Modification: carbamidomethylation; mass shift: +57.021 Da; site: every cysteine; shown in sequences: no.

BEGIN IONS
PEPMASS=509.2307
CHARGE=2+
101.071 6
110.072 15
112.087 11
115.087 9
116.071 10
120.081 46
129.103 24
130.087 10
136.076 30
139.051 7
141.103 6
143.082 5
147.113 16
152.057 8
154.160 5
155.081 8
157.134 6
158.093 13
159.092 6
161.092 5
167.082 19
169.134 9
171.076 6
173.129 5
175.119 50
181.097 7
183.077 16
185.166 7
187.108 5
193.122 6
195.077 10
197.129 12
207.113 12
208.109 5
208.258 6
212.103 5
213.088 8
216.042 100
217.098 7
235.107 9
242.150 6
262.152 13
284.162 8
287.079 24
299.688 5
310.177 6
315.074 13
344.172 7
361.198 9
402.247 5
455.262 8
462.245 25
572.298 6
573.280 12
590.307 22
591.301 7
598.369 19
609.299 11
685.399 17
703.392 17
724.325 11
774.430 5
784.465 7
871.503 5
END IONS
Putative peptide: Y[Phospho]ALQTWR
ID confidence: very strong
Runners-up: nothing close
Modified residues: phosphorylation on Y1 | Formula: C44H65N12O14P | Monoisotopic mass: 1016.4481 Da | Bonds covered: 6 of 6 | Observed mass: 1016.447 Da | Stretches of unproven order: none
Annotated peaks: 175.119 (y(1)), 361.198 (y(2)), 462.245 (y(3)), 590.307 (y(4)), 703.392 (y(5)), 774.430 (y(6)), 315.074 (b(2)), 158.093 (y(1)-NH3), 344.172 (y(2)-NH3), 572.298 (y(4)-H2O), 573.280 (y(4)-NH3), 216.042 (a(1)), 287.079 (a(2)), 242.150 (int. LQ), 101.071 (imm. Q), 112.087 (imm. R-NH3), 136.076 (imm. Y), 159.092 (imm. W), 591.301 (y(4) M+1)

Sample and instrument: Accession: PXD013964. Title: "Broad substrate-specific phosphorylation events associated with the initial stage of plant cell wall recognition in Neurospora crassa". The specimen is from Neurospora crassa. Conditions of this sample: strain: FGSC 2489; genotype: wild type; medium: Vogel's salts, pre-grown on 2% sucrose; treatment: D-xylose; dose: 2 mM; time: 2 minute; extract: IMAC phosphopeptide enrichment. Instrument = Q Exactive.